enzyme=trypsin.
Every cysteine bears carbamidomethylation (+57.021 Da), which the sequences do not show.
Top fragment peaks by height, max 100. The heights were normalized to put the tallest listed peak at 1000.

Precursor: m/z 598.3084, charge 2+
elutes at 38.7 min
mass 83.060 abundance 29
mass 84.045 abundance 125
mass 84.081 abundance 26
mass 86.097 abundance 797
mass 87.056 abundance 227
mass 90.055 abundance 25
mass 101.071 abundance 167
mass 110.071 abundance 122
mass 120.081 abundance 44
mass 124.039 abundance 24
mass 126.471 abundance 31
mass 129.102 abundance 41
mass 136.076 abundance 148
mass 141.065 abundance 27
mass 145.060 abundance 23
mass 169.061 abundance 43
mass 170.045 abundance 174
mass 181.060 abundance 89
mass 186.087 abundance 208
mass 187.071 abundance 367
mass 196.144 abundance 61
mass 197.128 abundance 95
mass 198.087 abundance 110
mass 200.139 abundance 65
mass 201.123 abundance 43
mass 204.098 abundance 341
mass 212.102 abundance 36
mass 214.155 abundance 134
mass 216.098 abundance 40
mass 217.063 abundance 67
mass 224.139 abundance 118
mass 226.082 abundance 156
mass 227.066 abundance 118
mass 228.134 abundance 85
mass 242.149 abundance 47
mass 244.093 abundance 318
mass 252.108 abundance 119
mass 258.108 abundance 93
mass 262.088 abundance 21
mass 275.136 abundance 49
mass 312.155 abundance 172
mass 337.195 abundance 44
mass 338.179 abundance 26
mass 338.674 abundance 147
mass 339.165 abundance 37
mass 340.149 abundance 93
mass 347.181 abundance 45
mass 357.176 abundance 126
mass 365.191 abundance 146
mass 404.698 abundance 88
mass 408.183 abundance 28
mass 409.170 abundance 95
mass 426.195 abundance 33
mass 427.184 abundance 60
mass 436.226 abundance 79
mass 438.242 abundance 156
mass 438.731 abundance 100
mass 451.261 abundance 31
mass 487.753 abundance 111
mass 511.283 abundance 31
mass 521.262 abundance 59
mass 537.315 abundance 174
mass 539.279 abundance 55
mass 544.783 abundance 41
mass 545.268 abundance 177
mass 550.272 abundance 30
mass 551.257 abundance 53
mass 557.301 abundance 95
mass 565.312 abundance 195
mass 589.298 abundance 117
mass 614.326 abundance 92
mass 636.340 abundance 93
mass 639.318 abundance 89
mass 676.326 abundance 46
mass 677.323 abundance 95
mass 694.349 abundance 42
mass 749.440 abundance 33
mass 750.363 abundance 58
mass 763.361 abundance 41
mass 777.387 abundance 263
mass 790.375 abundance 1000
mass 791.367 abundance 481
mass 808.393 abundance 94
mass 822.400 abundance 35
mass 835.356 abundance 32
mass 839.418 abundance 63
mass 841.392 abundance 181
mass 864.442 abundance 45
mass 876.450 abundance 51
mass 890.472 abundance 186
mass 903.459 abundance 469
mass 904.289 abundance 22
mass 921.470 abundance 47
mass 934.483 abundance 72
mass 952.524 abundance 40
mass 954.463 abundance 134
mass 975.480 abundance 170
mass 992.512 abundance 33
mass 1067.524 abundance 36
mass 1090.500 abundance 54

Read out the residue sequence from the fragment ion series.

The precursor ion at m/z 598.3084 carries charge 2+, so its neutral mass is 1194.602 Da.

Take water plus a proton (19.018) as the start and read the y series from the C-terminus:
y1 90.055: +71.037 = A
y2 204.098: +114.043 = N
y3 275.136: +71.038 = A
y ion 639.318: +364.182 = a stretch of undetermined residues
y ion 952.524: +313.206 = a stretch of undetermined residues
MH+ exceeds the last y ion by 243.09, corresponding to a gap (could be D + Q, or E + N, or G + W, in either order)

The b-ion series, read from the N-terminus, with a start of 1.007 (one proton):
b2 244.093: +243.086 = a gap (could be D + Q, or E + N, or G + W, in either order)
b3 357.176: +113.083 = L/I
b5 557.301: +200.125 = a gap (could be L/I + S, or T + V, in either order)
b6 694.349: +137.048 = H
b7 808.393: +114.044 = N
b8 921.470: +113.077 = L/I
b9 992.512: +71.042 = A
Remainder from the last b ion to MH+ minus water: 185.09 = a gap (could be A + N, or G + Q, in either order)

Combined: {243.086}L{200.125}HNLANA. These steps give only the mass of each gap. Each L may be isoleucine.

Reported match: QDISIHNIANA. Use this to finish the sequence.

Gap 243.086 -> QD (243.086)
Gap 200.125 -> SI (200.116)
The whole peptide comes to 1194.599 Da, against 1194.602 measured.

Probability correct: 99%
Annotation: 790.375 b7-H2O | 86.097 L/I immonium | 791.367 b7-NH3 | 903.459 b8-H2O | 187.071 y2-NH3 | 204.098 y2 | 244.093 b2 | 87.056 N immonium | 186.087 y2-H2O | 545.268 b10-NH3(2+) | 975.480 b9-NH3 | 101.071 a1 | 226.082 b2-H2O | 338.674 b6-H2O(2+) | 365.191 IHN internal | 357.176 b3 | 84.045 Q-NH3 immonium | 110.071 H immonium | 252.108 HN internal | 227.066 b2-NH3 | 589.298 parent-H2O(2+) | 487.753 b9-H2O(2+) | 557.301 b5 | 677.323 b6-NH3 | 808.393 b7 | 258.108 y3-NH3 | 340.149 b3-NH3 | 639.318 y6 | 404.698 b7(2+) | 228.134 NI internal | 436.226 HNIA internal | 200.139 NI-CO internal | 427.184 b4-NH3 | 539.279 b5-H2O | 275.136 y3 | 921.470 b8 | 201.123 IS internal | 694.349 b6 | 544.783 b10-H2O(2+) | 952.524 y9 | 216.098 a2 | 339.165 b3-H2O | 822.400 y8-NH3 | 992.512 b9 | 426.195 b4-H2O | 338.179 SIH internal | 90.055 y1